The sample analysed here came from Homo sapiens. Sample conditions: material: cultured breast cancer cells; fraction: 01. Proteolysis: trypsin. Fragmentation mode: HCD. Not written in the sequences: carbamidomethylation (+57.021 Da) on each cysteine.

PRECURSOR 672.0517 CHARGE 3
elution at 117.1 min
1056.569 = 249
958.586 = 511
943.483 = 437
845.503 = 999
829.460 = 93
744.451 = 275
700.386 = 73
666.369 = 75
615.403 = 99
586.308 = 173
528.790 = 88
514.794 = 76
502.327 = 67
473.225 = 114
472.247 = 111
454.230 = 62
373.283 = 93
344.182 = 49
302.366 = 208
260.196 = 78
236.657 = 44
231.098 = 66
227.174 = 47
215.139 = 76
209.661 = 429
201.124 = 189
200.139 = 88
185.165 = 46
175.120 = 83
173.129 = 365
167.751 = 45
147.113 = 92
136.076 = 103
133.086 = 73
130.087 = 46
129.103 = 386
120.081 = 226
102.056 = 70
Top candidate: SLNKASVENLLTEIEILK
Reliability: firm, 99%
Modified residues: none
Calculated monoisotopic mass: 2013.1358 Da
Precursor mass error: -1.2 ppm
Bonds covered: 10 of 17
Order not fixed by the main ion series: S1-L2, N3-N9
Identified fragments: y1 147.11; y2 260.20; y3 373.28; y4 502.33; y5 615.40; y6 744.45; y7 845.50; y8 958.59; b2 201.12; b9 943.48; b9++ 472.25; b10 1056.57; b10++ 528.79; y1-H2O 129.10; y1-NH3 130.09; a2 173.13; p-NH3+++ 666.37; int KA 200.14; int LT 215.14; int LL 227.17; int TE 231.10; int LTE 344.18; int TEIE 473.23; immonium E 102.06